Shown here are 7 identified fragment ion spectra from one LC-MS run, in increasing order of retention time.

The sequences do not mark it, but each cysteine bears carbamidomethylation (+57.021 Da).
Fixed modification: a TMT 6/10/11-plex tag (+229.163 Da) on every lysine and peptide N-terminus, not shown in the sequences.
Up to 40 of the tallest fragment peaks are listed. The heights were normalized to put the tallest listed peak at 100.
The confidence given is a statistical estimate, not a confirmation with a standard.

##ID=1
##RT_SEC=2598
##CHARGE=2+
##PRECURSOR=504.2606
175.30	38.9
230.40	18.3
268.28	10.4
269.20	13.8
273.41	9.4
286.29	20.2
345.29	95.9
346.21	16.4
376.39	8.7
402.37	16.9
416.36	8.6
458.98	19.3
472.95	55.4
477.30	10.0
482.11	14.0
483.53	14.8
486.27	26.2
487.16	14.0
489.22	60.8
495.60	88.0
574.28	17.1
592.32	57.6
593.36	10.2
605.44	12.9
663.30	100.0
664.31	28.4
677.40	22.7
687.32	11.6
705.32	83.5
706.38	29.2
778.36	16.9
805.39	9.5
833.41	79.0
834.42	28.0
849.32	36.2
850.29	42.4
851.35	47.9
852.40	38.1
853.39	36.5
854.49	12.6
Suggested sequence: DGGM(+15.99)VQR
How sure: very likely
Explained intensity: 49% | Taxon: Mus musculus
Identified fragments:
- 175.30: y1
- 345.29: b1
- 402.37: y3 or b2
- 495.60: prec-H2O^2
- 663.30: y6
- 664.31: y6 M+1
- 677.40: a5
- 687.32: b5-H2O
- 705.32: b5
- 706.38: b5 M+1
- 833.41: b6
- 834.42: b6 M+1

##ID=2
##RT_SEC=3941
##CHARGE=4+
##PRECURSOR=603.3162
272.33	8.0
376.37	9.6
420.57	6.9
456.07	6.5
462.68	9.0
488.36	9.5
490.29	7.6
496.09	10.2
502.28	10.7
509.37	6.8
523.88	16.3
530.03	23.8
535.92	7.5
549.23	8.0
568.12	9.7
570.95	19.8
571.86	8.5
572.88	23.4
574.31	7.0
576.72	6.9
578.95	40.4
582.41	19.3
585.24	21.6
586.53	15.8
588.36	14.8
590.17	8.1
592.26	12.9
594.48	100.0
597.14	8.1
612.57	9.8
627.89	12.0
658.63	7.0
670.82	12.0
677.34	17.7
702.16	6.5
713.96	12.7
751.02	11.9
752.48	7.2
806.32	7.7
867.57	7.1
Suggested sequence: KVSHQGYGSTTEFEEPR
How sure: near certain
Explained intensity: 29% | Taxon: Mus musculus
Identified fragments:
- 272.33: y2
- 456.07: b4^2
- 502.28: b10^3
- 576.72: y10^2
- 578.95: b12^3
- 627.89: b13^3
- 670.82: b14^3
- 677.34: y5
- 702.16: b9^2
- 713.96: b15^3
- 751.02: y13^2
- 752.48: b10^2
- 806.32: y6
- 867.57: b12^2

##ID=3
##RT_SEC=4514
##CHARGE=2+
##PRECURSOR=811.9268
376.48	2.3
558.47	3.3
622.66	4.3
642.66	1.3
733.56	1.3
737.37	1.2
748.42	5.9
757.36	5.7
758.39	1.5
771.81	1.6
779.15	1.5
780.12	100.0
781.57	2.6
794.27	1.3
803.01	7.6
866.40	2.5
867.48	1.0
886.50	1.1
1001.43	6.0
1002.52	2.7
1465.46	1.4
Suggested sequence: GGGQLDEDM(+15.99)VK
How sure: near certain
Explained intensity: 23% | Taxon: Mus musculus
Identified fragments:
- 376.48: y1
- 622.66: y3
- 737.37: y4
- 757.36: b6
- 758.39: b6 M+1
- 803.01: prec-H2O^2
- 866.40: y5
- 867.48: y5 M+1
- 886.50: b7
- 1001.43: b8
- 1002.52: b8 M+1

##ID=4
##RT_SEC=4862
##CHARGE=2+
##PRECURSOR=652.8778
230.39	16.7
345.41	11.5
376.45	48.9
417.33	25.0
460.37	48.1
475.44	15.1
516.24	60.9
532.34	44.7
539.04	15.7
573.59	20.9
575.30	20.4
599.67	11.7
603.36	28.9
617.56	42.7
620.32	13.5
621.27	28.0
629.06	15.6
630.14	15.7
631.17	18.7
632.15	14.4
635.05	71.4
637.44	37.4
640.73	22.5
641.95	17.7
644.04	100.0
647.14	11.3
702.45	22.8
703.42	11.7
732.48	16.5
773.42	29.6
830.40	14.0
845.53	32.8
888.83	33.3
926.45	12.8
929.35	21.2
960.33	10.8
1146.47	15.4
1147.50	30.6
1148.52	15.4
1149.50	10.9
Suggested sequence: DDIEQVK
How sure: near certain
Explained intensity: 37% | Taxon: Mus musculus
Identified fragments:
- 345.41: b1
- 376.45: y1
- 460.37: b2
- 475.44: y2
- 573.59: b3
- 603.36: y3
- 644.04: prec-H2O^2
- 702.45: b4
- 703.42: b4 M+1
- 732.48: y4
- 830.40: b5
- 845.53: y5
- 929.35: b6

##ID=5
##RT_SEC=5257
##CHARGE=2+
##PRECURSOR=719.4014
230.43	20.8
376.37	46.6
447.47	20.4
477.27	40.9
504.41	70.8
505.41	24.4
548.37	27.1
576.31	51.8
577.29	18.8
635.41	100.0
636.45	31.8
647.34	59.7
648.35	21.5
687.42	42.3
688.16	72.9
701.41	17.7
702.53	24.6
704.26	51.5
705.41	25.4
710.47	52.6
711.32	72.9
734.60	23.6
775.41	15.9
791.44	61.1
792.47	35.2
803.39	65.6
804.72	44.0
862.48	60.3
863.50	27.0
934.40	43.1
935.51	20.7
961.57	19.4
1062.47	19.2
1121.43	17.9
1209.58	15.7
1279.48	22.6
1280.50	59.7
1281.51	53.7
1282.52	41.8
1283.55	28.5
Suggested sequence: SCVAGVMGAK
How sure: near certain
Explained intensity: 67% | Taxon: Mus musculus
Identified fragments:
- 376.37: y1
- 447.47: y2
- 477.27: b2
- 504.41: y3
- 505.41: y3 M+1
- 548.37: a3
- 576.31: b3
- 577.29: b3 M+1
- 635.41: y4
- 636.45: y4 M+1
- 647.34: b4
- 648.35: b4 M+1
- 704.26: b5
- 705.41: b5 M+1
- 710.47: prec-H2O^2
- 734.60: y5
- 775.41: a6
- 791.44: y6
- 792.47: y6 M+1
- 803.39: b6
- 862.48: y7
- 863.50: y7 M+1
- 934.40: b7
- 935.51: b7 M+1
- 961.57: y8
- 1062.47: b9
- 1121.43: y9

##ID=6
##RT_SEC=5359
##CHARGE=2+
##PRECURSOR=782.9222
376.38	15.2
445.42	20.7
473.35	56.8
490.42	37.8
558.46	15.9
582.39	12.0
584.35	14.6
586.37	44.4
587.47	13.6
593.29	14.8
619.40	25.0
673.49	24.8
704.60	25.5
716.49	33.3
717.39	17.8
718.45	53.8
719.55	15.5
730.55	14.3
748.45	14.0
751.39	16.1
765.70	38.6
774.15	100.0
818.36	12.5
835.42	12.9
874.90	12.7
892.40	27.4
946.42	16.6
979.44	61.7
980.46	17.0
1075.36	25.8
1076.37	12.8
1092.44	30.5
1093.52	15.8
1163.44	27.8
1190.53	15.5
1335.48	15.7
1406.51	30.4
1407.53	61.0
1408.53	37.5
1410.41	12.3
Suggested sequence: GWISGSEENK
How sure: near certain
Explained intensity: 56% | Taxon: Mus musculus
Identified fragments:
- 376.38: y1
- 445.42: a2
- 473.35: b2
- 490.42: y2 or y7^2
- 558.46: a3
- 586.37: b3
- 587.47: b3 M+1
- 619.40: y3
- 673.49: b4
- 748.45: y4
- 774.15: prec-H2O^2
- 818.36: y5-NH3
- 835.42: y5
- 892.40: y6
- 946.42: b7
- 979.44: y7
- 980.46: y7 M+1
- 1075.36: b8
- 1076.37: b8 M+1
- 1092.44: y8
- 1093.52: y8 M+1

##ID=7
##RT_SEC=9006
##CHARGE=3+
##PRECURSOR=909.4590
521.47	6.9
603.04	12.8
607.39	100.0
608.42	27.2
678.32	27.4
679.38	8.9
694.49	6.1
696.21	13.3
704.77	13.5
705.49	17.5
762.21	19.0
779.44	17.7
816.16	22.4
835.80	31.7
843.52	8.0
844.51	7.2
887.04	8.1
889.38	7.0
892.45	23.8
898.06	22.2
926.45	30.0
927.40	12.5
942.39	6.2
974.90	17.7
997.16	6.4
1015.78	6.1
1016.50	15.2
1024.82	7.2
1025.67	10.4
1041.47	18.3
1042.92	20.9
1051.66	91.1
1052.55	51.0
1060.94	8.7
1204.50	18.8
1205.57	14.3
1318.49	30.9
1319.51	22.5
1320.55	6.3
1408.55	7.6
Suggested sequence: VLVNDGDVYNPNTGIFTAPYDGR
How sure: very likely
Explained intensity: 72% | Taxon: Mus musculus
Identified fragments:
- 521.47: b8^2
- 603.04: b9^2
- 607.39: y5
- 608.42: y5 M+1
- 678.32: y6
- 679.38: y6 M+1
- 704.77: y13^2
- 762.21: y14^2 or y7-NH3
- 779.44: y7
- 816.16: b13^2
- 835.80: b14-H2O^2
- 843.52: y15^2
- 926.45: y8
- 927.40: y8 M+1
- 942.39: b7
- 974.90: b16^2
- 1041.47: b8
- 1051.66: b18-H2O^2
- 1060.94: b18^2
- 1204.50: b9
- 1205.57: b9 M+1
- 1318.49: b10
- 1319.51: b10 M+1
- 1408.55: y13

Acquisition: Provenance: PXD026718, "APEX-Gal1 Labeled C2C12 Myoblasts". Sample organism: Mus musculus. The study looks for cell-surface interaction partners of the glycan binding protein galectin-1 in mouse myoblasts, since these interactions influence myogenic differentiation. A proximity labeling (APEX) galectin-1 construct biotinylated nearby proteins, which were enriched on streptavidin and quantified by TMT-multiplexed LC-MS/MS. Cleaved with trypsin. Fragmentation was carried out by CID, with Orbitrap Fusion as the instrument. Fragment masses are of low resolution, good to about 0.5 m/z.